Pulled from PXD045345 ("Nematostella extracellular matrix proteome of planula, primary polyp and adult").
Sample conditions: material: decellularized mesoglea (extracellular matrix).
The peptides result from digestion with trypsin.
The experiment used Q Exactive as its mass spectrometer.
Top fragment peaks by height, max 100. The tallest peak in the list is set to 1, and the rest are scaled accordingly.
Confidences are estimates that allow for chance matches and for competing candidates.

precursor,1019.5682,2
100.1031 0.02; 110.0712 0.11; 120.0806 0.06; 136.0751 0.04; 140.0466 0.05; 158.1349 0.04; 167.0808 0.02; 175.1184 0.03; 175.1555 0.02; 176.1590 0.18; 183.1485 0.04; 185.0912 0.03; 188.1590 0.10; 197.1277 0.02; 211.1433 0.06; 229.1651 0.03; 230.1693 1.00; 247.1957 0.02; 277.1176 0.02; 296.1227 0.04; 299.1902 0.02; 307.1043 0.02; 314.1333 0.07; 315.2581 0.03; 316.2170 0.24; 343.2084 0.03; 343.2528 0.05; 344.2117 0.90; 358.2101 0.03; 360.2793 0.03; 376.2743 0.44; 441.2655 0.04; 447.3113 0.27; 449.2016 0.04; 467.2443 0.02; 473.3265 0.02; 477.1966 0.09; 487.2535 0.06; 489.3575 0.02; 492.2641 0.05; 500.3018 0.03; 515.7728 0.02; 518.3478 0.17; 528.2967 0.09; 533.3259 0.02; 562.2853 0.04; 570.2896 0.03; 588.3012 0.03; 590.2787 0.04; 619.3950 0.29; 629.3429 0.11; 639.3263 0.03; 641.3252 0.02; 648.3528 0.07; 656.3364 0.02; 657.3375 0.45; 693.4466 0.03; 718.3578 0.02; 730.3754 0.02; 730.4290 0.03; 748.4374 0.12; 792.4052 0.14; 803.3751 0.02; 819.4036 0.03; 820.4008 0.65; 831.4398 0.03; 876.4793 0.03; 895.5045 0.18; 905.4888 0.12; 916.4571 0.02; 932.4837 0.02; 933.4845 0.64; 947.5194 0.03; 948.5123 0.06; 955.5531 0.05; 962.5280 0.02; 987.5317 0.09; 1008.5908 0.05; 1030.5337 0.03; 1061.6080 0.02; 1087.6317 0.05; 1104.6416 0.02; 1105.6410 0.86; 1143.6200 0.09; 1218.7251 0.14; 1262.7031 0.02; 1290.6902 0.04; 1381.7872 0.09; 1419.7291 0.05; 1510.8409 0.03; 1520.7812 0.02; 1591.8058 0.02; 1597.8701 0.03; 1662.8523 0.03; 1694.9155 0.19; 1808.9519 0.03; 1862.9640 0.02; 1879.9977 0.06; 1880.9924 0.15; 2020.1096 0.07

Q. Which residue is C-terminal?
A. Lysine, written K.

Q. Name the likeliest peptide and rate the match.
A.
  [+229.1629]-NPSEYLPLFETAAK[+229.1629]: almost certain, 99%

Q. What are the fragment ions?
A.
120.0806	imm. F
136.0751	imm. Y
167.0808	internal-PS-H2O
183.1485	internal-LP-CO
185.0912	internal-PS
211.1433	internal-LP
230.1693	intact tag
277.1176	internal-FE
296.1227	internal-PSE-H2O
314.1333	internal-PSE
316.2170	a1
344.2117	b1
358.2101	internal-PLF
376.2743	y1
441.2655	b2
447.3113	y2
449.2016	internal-FETA
477.1966	internal-PSEY
487.2535	internal-PLFE
500.3018	a3
518.3478	y3
528.2967	b3
588.3012	internal-PLFET
590.2787	internal-PSEYL
619.3950	y4
629.3429	a4
639.3263	b4-H2O
657.3375	b4
730.4290	y5-H2O
748.4374	y5
792.4052	a5
803.3751	b5-NH3
820.4008	b5
895.5045	y6
905.4888	a6
916.4571	b6-NH3
933.4845	b6
1008.5908	y7
1030.5337	b7
1087.6317	y8-H2O
1105.6410	y8
1143.6200	b8
1218.7251	y9
1290.6902	b9
1381.7872	y10
1419.7291	b10
1510.8409	y11
1520.7812	b11
1591.8058	b12
1597.8701	y12
1662.8523	b13
1694.9155	y13

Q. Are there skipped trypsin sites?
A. No site was missed.